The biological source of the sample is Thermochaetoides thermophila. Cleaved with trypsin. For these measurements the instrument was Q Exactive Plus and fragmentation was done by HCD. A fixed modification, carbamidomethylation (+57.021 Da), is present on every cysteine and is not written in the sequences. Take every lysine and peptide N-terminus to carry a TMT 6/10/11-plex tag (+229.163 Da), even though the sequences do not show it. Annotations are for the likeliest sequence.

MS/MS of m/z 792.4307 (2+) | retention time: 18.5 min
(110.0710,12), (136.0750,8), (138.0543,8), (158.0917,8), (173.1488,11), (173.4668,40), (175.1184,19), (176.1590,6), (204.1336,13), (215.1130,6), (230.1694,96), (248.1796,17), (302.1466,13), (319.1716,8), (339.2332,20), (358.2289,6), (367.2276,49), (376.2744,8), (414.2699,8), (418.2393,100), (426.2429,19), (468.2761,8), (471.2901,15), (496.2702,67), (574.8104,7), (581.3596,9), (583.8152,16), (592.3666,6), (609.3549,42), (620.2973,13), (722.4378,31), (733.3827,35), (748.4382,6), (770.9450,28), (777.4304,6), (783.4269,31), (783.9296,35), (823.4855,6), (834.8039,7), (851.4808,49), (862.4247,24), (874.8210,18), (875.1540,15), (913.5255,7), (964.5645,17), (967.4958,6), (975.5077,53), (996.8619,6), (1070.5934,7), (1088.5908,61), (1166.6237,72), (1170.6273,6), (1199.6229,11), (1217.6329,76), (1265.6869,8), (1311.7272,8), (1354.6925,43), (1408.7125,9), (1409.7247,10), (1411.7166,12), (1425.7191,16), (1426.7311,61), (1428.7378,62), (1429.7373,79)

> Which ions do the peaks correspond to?
y1 = 175.1184, y3 = 319.1716, y4 = 418.2393, y6 = 620.2973, y7 = 733.3827, y8 = 862.4247, y9 = 975.5077, y10 = 1088.5908, y11 = 1217.6329, b1 = 367.2276, b2 = 496.2702, b3 = 609.3549, b4 = 722.4378, b5 = 851.4808, b6 = 964.5645, b8 = 1166.6237, b8++ = 583.8152, b9 = 1265.6869, y1-NH3 = 158.0917, y2-NH3 = 215.1130, y3-NH3 = 302.1466, y11-H2O = 1199.6229, b8-H2O++ = 574.8104, a1 = 339.2332, a2 = 468.2761, a3 = 581.3596, a5 = 823.4855, p-H2O++ = 783.4269, immonium H = 110.0710, whole tag = 230.1694, p-H2O++ isotope = 783.9296

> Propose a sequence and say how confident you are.
HEILEISDVSGR
Probability correct: 0.99

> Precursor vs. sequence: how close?
Against the calculated m/z of 792.4332, the error is -3.1 ppm.

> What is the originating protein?
SH3 domain-containing protein (CTHT_0010590, G0S0M9, Chaetomium thermophilum), residues 240 to 251.